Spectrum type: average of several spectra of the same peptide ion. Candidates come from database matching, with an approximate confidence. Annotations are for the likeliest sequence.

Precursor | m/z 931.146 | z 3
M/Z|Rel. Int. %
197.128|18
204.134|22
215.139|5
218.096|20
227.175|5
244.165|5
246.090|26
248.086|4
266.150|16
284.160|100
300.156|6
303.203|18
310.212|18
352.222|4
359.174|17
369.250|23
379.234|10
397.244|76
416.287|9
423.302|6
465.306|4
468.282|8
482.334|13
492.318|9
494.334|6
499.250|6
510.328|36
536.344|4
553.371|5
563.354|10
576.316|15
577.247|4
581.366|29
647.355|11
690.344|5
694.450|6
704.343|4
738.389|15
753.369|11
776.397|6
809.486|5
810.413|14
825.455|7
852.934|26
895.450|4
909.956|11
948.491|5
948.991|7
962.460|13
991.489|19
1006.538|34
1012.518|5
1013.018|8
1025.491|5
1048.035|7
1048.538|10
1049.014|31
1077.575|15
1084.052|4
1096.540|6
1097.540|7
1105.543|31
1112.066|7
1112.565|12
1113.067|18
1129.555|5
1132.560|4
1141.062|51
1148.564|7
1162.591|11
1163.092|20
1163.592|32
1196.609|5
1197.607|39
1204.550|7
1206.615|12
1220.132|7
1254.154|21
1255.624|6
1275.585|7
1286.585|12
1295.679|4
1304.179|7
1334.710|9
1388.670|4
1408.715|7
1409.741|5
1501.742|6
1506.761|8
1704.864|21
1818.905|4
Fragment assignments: y2 = 204.134; y3 = 303.203; y4 = 416.287; y5 = 576.316; y6 = 647.355; y7 = 810.413; y9 = 1006.538; y10 = 1077.575; y11 = 1206.615; y12 = 1334.710; y14 = 1506.761; y16 = 1704.864; y16²⁺ = 852.934; y24²⁺ = 1304.179; b3 = 284.160; b4 = 397.244; b5 = 510.328; b6 = 581.366; b7 = 694.450; b3-H2O = 266.150; b4-H2O = 379.234; b5-H2O = 492.318; b6-H2O = 563.354; a4 = 369.250; a5 = 482.334; a6 = 553.371; internal-PV = 197.128; internal-LL = 227.175; internal-ALD = 300.156; internal-PVL = 310.212; internal-PVLL = 423.302; internal-PVLLA = 494.334; internal-PTGDK = 499.250; internal-PVYAC(cam)L = 704.343
Candidates, best first:
#1 SPVLLALDYN(deam)PTGDKEAPVYAC(cam)LVGK (confident)
Mods: deamidation on N10 and carbamidomethylation on C22; Molecular formula: C126H199N29O40S; Calculated mass: 2790.4150 Da; Share of listed intensity explained: 50%; Cleavages seen: 18 of 25; Species: Escherichia coli; Stretches of unproven order: S1-P2, D8-N10, P11-T12, G13-D14, P18-V19, G25-K26

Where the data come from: The sample originates from Escherichia coli. The data were collected using HCD fragmentation.